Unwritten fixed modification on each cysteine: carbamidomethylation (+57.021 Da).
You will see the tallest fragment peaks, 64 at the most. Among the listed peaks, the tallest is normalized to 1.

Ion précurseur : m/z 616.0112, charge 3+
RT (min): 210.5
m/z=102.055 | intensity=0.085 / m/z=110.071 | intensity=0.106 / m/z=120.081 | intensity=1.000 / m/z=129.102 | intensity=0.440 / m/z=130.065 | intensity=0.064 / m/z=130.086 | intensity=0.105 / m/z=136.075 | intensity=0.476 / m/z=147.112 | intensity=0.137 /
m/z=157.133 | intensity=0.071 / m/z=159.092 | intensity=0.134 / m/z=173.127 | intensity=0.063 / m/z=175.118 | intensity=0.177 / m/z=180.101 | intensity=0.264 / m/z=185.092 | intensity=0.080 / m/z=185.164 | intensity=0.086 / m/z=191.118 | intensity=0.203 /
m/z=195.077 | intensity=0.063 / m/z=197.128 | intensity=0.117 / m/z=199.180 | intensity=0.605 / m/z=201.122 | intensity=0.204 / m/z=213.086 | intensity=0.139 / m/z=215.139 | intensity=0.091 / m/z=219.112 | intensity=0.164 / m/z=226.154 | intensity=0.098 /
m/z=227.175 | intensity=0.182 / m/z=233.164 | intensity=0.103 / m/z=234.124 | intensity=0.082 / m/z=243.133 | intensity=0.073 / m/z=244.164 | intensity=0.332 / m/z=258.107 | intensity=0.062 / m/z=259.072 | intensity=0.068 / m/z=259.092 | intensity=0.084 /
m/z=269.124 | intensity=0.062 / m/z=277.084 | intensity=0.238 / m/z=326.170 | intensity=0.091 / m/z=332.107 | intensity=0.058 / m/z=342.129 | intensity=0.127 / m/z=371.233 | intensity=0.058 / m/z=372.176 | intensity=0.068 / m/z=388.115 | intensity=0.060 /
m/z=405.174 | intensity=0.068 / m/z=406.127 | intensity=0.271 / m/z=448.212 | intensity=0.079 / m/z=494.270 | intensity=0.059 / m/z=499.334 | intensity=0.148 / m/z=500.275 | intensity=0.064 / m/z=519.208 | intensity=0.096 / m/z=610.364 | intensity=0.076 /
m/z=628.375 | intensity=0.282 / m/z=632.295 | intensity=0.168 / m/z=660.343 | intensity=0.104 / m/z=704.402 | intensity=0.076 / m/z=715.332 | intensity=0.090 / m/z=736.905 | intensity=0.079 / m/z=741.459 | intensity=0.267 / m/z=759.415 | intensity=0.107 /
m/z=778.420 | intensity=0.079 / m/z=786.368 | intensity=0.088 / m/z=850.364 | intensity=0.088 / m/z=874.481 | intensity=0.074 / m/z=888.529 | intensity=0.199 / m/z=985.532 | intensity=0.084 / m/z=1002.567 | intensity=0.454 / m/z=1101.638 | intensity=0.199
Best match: LLM[Oxidation]EELVNFIERVPK
Probability: 99%
Formula: C84H140N20O24S; Intensity explained: 61%; Backbone bonds with an ion: 11 of 14
Identified fragments: 102.055 (immonium E) | 120.081 (immonium F) | 129.102 (y1-H2O) | 130.086 (y1-NH3) | 147.112 (y1) | 197.128 (int VP) | 199.180 (a2) | 215.139 (int EL-CO) | 226.154 (y2-H2O) | 227.175 (b2) | 243.133 (int EL) | 244.164 (y2) | 259.072 (int M[Oxidation]E-H2O) | 259.092 (int EE) | 277.084 (int M[Oxidation]E) | 371.233 (y6++) | 372.176 (int EEL) | 388.115 (int M[Oxidation]EE-H2O) | 406.127 (int M[Oxidation]EE) | 499.334 (y4) | 519.208 (int LM[Oxidation]EE) | 610.364 (y5-H2O) | 628.375 (y5) | 632.295 (b5) | 736.905 (y12++) | 741.459 (y6) | 888.529 (y7) | 1002.567 (y8) | 1101.638 (y9)

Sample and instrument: The sample derives from Homo sapiens. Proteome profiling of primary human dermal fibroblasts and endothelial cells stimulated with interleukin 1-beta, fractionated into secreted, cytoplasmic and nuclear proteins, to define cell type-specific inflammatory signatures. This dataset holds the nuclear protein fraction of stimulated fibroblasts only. Protease for the digest: trypsin. Fragmentation technique: HCD.